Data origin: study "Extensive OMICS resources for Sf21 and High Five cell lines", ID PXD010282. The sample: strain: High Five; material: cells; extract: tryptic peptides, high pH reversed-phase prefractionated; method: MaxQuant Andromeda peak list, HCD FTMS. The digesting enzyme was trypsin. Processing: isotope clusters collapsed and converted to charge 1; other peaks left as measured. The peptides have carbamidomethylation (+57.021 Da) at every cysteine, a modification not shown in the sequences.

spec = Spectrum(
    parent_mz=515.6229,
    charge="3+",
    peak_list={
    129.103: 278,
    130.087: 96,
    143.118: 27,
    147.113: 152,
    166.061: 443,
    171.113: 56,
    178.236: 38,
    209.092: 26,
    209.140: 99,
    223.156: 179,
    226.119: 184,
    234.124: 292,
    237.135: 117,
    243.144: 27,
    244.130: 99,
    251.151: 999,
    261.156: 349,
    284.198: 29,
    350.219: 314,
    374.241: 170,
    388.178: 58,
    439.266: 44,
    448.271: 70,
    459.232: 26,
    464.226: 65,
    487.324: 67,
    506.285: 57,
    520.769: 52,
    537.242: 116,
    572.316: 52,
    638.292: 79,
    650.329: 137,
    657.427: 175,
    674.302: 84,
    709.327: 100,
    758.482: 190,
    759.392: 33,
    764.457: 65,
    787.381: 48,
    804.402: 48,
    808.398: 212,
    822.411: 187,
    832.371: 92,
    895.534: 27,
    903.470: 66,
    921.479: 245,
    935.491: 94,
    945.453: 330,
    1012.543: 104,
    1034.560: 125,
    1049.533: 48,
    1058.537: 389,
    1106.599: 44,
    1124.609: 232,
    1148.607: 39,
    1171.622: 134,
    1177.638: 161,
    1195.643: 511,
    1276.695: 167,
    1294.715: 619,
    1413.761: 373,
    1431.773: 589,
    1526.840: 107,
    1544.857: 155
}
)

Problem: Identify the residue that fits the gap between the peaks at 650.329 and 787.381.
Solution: The step is 137.052; histidine (H) has residue mass 137.059 and matches it.

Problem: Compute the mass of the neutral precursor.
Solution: From (m/z − 1.00728) × 3 we get 1543.847 Da.

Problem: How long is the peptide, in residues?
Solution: 15 residues.

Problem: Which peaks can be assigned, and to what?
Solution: y1-18 129.10, y1-17 130.09, internal VA-28 143.12, y1 147.11, internal VA 171.11, internal HV-28 209.14, a2 223.16, internal HV 237.14, y2-18 243.14, y2-17 244.13, b2 251.15, y2 261.16, internal GII 284.20, b3 350.22, y3 374.24, y8-18(2+) 439.27, y8(2+) 448.27, b10-18(2+) 464.23, y4 487.32, b11-18(2+) 520.77, b7 650.33, y6 657.43, y7 758.48, a8 759.39, b8 787.38, y8 895.53, b10 945.45, b11 1058.54, y11-18 1106.60, y11 1124.61, b12 1171.62, y12-18 1177.64, y12 1195.64, y13-18 1276.70, y13 1294.72, y14-18 1413.76, y14 1431.77, precursor 1544.86

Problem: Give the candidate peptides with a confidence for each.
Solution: IHVAGGDHTGIIINK
Probability: 99%

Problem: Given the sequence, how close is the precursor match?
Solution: The theoretical m/z is 515.6230, which gives an error of -0.1 ppm.

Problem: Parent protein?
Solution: Uncharacterized protein LOC118268125 isoform X1 (LOC118268125, A0A9R0ECA2, Spodoptera frugiperda), residues 52 to 66 (shared; other genes: 2).

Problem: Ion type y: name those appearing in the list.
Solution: y1, y2, y3, y4, y6, y7, y8, y11, y12, y13 and y14.

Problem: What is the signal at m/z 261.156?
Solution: That peak, m/z 261.156, is y2: the last 2 residues (NK), charge 1+.